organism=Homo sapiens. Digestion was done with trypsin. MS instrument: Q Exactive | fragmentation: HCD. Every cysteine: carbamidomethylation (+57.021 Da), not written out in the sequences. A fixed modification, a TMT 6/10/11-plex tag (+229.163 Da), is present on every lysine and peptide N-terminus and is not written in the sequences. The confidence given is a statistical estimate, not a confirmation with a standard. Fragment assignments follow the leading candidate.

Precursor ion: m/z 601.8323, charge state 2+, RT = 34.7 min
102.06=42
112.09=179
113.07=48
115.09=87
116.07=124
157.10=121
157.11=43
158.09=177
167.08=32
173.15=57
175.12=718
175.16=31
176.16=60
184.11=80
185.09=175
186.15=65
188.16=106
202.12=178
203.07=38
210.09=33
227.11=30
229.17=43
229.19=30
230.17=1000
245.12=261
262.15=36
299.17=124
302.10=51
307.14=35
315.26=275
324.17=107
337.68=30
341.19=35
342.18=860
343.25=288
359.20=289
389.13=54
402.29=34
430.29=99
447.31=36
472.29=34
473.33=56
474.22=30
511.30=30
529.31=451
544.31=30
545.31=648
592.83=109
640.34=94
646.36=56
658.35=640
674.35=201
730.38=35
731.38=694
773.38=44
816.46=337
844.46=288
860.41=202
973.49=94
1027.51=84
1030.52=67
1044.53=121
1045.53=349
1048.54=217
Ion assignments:
175.12  y1 +R
262.15  y2 +S
359.20  y3 +P
472.29  y4 +L
529.31  y5 +G
658.35  y6 +E
773.38  y7 +D
860.41  y8 +S
343.25  b1 +L
430.29  b2 +S
545.31  b3 +D
674.35  b4 +E
731.38  b5 +G
844.46  b6 +L
157.11  y1-H2O
158.09  y1-NH3
245.12  y2-NH3
341.19  y3-H2O
342.18  y3-NH3
511.30  y5-H2O
640.34  y6-H2O
315.26  a1
402.29  a2
646.36  a4
816.46  a6
592.83  precursor-H2O(2+)
157.10  int(PS-CO)
167.08  int(PS-H2O)
185.09  int(PS)
203.07  int(SD)
302.10  int(DEG)
389.13  int(SDEG)
102.06  imm E
112.09  imm R-NH3
230.17  tag ion
Peptide call: LSDEGLPSR (prob. 99%)
Modifications: only the fixed ones
Elemental formula: C48[13C]4H88N13[15N]O18
Precursor error: -0.4 ppm
Protein match: Keratocan (KERA, O60938)
Location: 249-257
Organism: Homo sapiens
Measured neutral mass: 1201.650 Da
Residues the ladder does not order: none